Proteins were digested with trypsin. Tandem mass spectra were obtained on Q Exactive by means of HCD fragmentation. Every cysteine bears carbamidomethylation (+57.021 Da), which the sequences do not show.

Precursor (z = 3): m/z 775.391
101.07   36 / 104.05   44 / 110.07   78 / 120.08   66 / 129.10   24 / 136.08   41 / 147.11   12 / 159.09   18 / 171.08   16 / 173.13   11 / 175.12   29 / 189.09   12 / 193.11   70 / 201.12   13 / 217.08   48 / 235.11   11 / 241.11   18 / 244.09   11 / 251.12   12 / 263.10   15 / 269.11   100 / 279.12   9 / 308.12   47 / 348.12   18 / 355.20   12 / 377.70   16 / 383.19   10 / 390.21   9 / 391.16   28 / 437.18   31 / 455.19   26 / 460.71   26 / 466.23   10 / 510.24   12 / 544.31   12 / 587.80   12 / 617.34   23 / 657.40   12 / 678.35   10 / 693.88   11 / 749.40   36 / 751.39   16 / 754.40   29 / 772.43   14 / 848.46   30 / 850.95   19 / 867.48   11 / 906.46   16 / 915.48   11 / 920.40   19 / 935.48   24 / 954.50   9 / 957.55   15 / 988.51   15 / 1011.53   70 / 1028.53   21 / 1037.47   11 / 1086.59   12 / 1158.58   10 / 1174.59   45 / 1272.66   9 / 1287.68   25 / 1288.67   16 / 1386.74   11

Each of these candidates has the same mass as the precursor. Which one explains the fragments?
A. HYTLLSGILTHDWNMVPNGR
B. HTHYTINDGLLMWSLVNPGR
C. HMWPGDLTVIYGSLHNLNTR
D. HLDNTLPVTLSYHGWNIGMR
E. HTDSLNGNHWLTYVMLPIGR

Best fit: C

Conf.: secure, 99%
Marked peaks:
175.12,y1
390.21,y3
617.34,y5
754.40,y6
377.70,y6++
867.48,y7
954.50,y8
1011.53,y9
1174.59,y10
587.80,y10++
1287.68,y11
1386.74,y12
693.88,y12++
935.48,y17++
1028.53,y18++
269.11,b2
455.19,b3
1037.47,b9
437.18,b3-H2O
920.40,b8-H2O
460.71,b8-H2O++
510.24,b9-H2O++
241.11,a2
173.13,TV-CO internal
201.12,TV internal
383.19,PGDL internal
104.05,Imm-M
110.07,Imm-H
136.08,Imm-Y
159.09,Imm-W
Probable second peptide in the scan: FDQFYVANEFLR/2 at m/z 774.88, with b2 263.10, b3 391.16, y5 678.35, y6 749.40, y7 848.46